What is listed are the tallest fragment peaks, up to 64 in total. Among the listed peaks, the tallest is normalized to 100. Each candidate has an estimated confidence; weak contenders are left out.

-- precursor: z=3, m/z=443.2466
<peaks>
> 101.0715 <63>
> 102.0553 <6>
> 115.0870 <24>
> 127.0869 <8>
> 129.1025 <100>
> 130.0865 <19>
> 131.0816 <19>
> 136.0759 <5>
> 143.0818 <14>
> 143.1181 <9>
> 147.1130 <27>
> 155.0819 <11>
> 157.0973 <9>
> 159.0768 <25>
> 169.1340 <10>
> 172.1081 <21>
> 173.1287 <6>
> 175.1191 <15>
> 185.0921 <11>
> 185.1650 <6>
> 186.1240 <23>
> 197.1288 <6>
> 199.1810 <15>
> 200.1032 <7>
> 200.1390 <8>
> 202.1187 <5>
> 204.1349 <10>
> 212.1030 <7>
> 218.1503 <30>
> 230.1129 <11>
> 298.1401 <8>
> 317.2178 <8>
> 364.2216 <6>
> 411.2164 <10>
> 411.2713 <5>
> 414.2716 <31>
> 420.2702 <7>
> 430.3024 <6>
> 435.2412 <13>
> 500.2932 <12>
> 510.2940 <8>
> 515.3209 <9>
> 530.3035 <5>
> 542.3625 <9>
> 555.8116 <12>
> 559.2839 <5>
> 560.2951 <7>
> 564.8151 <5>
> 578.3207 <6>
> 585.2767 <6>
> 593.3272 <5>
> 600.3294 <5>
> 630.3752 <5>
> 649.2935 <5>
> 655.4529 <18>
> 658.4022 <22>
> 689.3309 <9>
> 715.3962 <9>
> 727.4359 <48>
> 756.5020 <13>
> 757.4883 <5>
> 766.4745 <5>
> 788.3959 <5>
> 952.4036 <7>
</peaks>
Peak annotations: a1 (101.0715), imm E (102.0553), y1-H2O (129.1025), y1-NH3 (130.0865), y1 (147.1130), a2 (172.1081), b2 (200.1032), y2-H2O (200.1390), y2 (218.1503), PAE internal (298.1401), y3 (317.2178), y7 2+ (364.2216), y4 (430.3024), y10 2+ (500.2932), PAEIV internal (510.2940), y11-H2O 2+ (555.8116), y11 2+ (564.8151), y12 2+ (600.3294), y6 (630.3752), y7 (727.4359)
Assignment: [Carbamidomethyl]-AAESGKPAEIVAK (possible, 45%); or AAE[Carbamidomethyl]SGKPAEIVAK (possible, 40%)
Neutral mass: 1326.718 Da

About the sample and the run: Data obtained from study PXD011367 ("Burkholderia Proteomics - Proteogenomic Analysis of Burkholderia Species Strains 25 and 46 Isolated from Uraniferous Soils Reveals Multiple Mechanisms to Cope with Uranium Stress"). The specimen is from Burkholderia sp. H5.7(2011). Experimental condition: strain: SRS-46; genome: SAMN08567954; material: cells; treatment: uranyl nitrate; dose: 1000 µM uranium; time: 1 day; medium: 4 M medium with 0.04% yeast extract. The digest was prepared with trypsin. The instrument in this experiment was Q Exactive.